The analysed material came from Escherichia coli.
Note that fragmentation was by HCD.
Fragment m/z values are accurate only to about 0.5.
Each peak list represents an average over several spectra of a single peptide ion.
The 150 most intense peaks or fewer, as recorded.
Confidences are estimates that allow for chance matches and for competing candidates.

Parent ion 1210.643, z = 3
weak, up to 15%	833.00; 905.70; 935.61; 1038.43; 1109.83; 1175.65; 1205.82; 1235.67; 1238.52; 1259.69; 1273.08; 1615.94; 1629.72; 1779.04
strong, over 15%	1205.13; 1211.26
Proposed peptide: VAGEALSRPVVSDGLVLIHTSN[+0.9840]GQLQALNEADGAVK [weak] / VAGEALSRPVVSDGLVLIHTSNGQLQALN[+0.9840]EADGAVK [very weak]
Positional isomers that this scan does not fully resolve.
Interpreted peaks (best match): 905.70 b27+++, 1615.94 y16